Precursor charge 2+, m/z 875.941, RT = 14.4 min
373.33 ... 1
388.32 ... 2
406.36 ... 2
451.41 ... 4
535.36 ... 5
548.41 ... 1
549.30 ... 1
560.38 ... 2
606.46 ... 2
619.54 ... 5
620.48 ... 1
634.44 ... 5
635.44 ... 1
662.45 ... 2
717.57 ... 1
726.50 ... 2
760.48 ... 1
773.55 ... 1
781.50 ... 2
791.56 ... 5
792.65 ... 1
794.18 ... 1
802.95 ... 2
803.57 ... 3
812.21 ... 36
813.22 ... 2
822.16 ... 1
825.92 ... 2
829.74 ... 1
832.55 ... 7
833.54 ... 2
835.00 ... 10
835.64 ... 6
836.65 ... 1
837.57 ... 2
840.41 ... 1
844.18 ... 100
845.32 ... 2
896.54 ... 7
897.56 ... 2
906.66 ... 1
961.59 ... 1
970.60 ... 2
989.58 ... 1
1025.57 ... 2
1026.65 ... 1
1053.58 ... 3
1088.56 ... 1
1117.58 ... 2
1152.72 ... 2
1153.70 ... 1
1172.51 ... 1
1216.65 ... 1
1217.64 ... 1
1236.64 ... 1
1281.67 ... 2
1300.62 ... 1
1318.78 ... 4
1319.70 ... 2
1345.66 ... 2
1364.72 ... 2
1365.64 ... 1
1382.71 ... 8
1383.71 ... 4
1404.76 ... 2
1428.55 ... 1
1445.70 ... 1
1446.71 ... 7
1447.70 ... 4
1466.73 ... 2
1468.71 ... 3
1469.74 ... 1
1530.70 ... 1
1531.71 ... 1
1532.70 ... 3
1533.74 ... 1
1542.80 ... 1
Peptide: (itraq8)-TEVM(ox)DEM(ox)QK(itraq8)
Reliability: 90%
Could also be: none in contention
Formula: C58[13C]14H123N17[15N]2O26S2
Calculated monoisotopic mass: 1749.8738 Da
Explained intensity: 9%
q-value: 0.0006
Order not fixed by the main ion series: T1-E2, M4-D5, M7-Q8
Labelled peaks:
451.41,y1
535.36,b2
634.44,b3
635.44,b3 13C
726.50,y3
896.54,b5
897.56,b5 13C
1025.57,b6
1026.65,b6 13C

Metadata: In terms of species, the sample is from Rattus rattus. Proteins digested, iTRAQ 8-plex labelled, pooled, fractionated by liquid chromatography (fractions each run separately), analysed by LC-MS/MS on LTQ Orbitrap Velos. Recorded for this sample: material: INS-1E insulinoma cells; strain: INS-1E. The peptides result from digestion with trypsin. Data were collected with CID fragmentation on LTQ Orbitrap Velos. Fragment tolerance: 0.5 m/z.